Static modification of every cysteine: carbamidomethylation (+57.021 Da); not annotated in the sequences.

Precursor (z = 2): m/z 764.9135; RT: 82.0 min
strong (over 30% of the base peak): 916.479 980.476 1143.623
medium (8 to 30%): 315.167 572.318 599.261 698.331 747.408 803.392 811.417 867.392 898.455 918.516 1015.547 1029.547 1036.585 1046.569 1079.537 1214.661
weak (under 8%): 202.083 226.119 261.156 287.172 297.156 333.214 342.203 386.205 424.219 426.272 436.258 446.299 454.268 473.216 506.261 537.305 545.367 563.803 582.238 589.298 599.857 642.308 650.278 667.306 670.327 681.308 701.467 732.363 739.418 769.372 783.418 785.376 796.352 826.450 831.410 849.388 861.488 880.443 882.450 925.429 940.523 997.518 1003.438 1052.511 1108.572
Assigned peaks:
b2 202.083
internal-PQ 226.119
a3 287.172
b3-H2O 297.156
b3 315.167
y3 333.214
b4 386.205
y4 446.299
y5 545.367
y11-NH3^2+ 563.803
y11^2+ 572.318
internal-PQGCGV 599.261
y8 861.488
y9 918.516
y10-NH3 1029.547
y10 1046.569
y11 1143.623
y12 1214.661
Peptide call: NSLAPQGCGVVISVK (confident)
Modified residues: only the fixed ones
Elemental formula: C65H113N19O21S
Calculated monoisotopic mass: 1527.8079 Da
Mass error: +3.0 ppm
Share of listed intensity explained: 44%
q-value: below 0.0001
Protein match: SAG-related sequence SRS44 (BN1205_081610, B9QEX1)
Organism: Toxoplasma gondii
Residues the ladder does not order: N1-S2, C8-V10, S13-K15

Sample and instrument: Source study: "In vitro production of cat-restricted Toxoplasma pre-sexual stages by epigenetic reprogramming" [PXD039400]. The study's record names Homo sapiens and Toxoplasma gondii RH. Digestion was done with trypsin. MS used: Q Exactive HF.